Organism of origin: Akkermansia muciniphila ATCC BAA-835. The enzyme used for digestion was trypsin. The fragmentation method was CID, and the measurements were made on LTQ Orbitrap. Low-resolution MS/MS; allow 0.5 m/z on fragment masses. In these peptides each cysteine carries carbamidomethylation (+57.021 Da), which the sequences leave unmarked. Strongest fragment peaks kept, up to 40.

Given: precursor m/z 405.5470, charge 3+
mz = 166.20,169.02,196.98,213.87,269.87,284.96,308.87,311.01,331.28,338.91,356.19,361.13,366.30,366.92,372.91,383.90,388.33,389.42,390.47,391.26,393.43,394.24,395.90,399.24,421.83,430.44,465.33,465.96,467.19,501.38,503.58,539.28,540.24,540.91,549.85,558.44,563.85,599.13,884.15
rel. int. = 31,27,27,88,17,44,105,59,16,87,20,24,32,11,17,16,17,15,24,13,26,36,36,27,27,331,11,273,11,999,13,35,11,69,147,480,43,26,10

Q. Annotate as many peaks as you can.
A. 501.38 (y9^2+), 558.44 (y10^2+), 430.44 (y7^2+), 465.96 (y8^2+ or b5-H2O), 308.87 (y5^2+), 213.87 (b2), 338.91 (b4-NH3), 311.01 (y8^3+), 284.96 (b3), 366.30 (y6^2+), 166.20 (y2^2+), 196.98 (b2-NH3), 599.13 (b6)

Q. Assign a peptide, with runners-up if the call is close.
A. VNAAQDLGDRR
Match confidence: confident
Also possible: none in contention

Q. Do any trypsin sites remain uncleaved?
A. Missed cleavage count: 1; located after R10.

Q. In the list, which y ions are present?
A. y2, y5, y6, y7, y8, y9 and y10.

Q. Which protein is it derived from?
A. Outer membrane autotransporter barrel domain protein (Amuc_1283, B2URM3), residues 2937 to 2947 (other genes whose proteins hold it: 5).